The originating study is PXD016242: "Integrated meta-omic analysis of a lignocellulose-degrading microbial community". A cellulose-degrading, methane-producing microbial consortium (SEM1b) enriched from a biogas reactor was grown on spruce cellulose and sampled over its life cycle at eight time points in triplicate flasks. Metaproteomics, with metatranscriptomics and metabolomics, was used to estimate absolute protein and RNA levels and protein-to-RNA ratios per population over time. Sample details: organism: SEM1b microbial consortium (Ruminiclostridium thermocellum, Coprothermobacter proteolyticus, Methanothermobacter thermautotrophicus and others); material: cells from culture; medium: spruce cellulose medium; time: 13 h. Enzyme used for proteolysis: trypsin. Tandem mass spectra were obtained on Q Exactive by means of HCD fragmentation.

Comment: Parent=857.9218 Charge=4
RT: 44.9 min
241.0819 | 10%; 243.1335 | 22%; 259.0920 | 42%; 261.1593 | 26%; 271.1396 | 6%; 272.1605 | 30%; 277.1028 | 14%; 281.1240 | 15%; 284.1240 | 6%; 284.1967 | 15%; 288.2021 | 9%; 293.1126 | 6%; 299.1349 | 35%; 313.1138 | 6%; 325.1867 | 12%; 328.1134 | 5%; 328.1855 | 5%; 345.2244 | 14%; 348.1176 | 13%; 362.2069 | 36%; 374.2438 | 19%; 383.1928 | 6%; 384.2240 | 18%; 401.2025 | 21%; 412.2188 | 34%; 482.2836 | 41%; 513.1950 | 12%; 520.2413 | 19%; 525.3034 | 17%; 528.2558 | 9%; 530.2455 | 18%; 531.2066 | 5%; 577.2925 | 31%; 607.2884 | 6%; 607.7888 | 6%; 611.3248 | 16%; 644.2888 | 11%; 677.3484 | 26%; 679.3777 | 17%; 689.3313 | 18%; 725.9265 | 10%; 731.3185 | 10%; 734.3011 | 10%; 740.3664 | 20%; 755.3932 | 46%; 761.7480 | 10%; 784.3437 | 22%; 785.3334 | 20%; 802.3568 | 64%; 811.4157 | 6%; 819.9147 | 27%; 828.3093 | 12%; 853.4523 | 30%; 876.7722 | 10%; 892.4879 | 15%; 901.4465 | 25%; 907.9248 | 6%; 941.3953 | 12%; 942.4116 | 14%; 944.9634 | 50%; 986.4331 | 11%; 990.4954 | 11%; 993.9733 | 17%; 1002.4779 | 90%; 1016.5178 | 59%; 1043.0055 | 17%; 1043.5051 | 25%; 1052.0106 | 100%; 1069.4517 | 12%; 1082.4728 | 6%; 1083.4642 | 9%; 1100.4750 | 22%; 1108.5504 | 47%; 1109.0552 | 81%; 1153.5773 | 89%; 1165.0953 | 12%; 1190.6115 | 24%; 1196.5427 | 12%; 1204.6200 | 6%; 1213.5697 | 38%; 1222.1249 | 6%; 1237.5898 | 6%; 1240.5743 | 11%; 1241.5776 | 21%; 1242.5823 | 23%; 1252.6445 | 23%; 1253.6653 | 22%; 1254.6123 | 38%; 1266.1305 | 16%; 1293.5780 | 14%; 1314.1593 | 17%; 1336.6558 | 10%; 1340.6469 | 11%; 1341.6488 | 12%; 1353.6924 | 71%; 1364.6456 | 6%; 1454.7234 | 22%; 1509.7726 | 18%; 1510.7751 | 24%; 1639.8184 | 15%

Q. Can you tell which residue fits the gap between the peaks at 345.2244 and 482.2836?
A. The spacing comes out at 137.0592. That corresponds to histidine (H), residue mass 137.0589.

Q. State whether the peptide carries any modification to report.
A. No modifications to list.

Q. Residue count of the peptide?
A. Number of residues: 31.

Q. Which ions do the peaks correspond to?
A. 241.0819 internal EE-H2O, 243.1335 internal IE, 259.0920 internal EE, 272.1605 b3, 281.1240 internal PSN-H2O, 288.2021 y2, 293.1126 internal YE, 299.1349 internal PSN, 328.1855 internal IVD, 345.2244 y3, 383.1928 b4-H2O, 401.2025 b4, 412.2188 internal PSNI, 482.2836 y4, 525.3034 internal PSNII, 530.2455 b5, 577.2925 y9++, 611.3248 y5, 677.3484 y11++, 731.3185 b7, 740.3664 y6, 755.3932 y13++, 784.3437 b8-H2O, 785.3334 b8-NH3, 802.3568 b8, 819.9147 y14++, 853.4523 y7, 901.4465 y15++, 944.9634 y16++, 986.4331 b10, 1002.4779 y17++, 1016.5178 y8, 1043.0055 y18-H2O++, 1043.5051 y18-NH3++, 1052.0106 y18++, 1082.4728 b11-H2O, 1083.4642 b11-NH3, 1100.4750 b11, 1108.5504 y19++, 1109.0552 y19++ isotope, 1153.5773 y9, 1165.0953 y20++, 1196.5427 b12-NH3, 1213.5697 b12, 1222.1249 y21++, 1252.6445 y10, 1314.1593 y23++, 1336.6558 y11-NH3, 1353.6924 y11, 1509.7726 y13, 1510.7751 y13 isotope

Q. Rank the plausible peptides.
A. SAIEESNAPSNIIVDSYEGVTVHYLEEHGIR
Estimated probability: 99%

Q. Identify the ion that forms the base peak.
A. The ion at m/z 1052.0106 is y18++, corresponding to the last 18 residues (VDSYEGVTVHYLEEHGIR), charge 2+.